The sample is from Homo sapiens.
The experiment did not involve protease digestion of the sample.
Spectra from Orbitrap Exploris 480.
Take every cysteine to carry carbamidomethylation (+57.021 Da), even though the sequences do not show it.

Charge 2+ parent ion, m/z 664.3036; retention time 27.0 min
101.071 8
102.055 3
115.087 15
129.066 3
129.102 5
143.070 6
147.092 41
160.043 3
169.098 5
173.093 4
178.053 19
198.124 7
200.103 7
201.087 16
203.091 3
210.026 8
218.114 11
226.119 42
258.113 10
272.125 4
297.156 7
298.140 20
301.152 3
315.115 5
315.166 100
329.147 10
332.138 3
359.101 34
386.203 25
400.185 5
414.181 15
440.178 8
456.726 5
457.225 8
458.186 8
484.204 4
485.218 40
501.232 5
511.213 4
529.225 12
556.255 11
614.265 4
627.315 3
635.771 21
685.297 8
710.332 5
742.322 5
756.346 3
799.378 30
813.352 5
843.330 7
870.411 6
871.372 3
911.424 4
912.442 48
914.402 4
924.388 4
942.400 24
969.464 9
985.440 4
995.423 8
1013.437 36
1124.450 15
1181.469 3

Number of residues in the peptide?
The peptide is 14 residues long.

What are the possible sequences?
#1 AEGAEAPCGVAPQA	99%

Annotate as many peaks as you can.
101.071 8 immonium Q
102.055 3 immonium E
115.087 15 ?
129.066 3 GA internal
129.102 5 ?
143.070 6 ?
147.092 41 ?
160.043 3 ?
169.098 5 AP internal
173.093 4 a2
178.053 19 ?
198.124 7 PQ-CO internal
200.103 7 y2-H2O
201.087 16 b2
203.091 3 ?
210.026 8 ?
218.114 11 y2
226.119 42 PQ internal
258.113 10 ?
272.125 4 AEA internal
297.156 7 y3-H2O
298.140 20 y3-NH3
301.152 3 a4
315.115 5 PCG internal
315.166 100 y3
329.147 10 b4
332.138 3 ?
359.101 34 ?
386.203 25 y4
400.185 5 ?
414.181 15 PCGV internal
440.178 8 b5-H2O
456.726 5 ?
457.225 8 ?
458.186 8 b5
484.204 4 ?
485.218 40 PCGVA internal
501.232 5 a6
511.213 4 b6-H2O
529.225 12 b6
556.255 11 ?
614.265 4 ?
627.315 3 ?
635.771 21 ?
685.297 8 y7-NH3
710.332 5 ?
742.322 5 ?
756.346 3 ?
799.378 30 y8
813.352 5 ?
843.330 7 b9
870.411 6 y9
871.372 3 ?
911.424 4 ?
912.442 48 ?
914.402 4 a10
924.388 4 b10-H2O
942.400 24 b10
969.464 9 ?
985.440 4 a11
995.423 8 b11-H2O
1013.437 36 b11
1124.450 15 ?
1181.469 3 ?

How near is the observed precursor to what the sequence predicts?
The m/z calculates to 664.3010, so the error is +3.9 ppm.

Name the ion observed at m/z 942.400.
At m/z 942.400 the ion is b10, which denotes the first 10 residues (AEGAEAPCGV), charge 1+.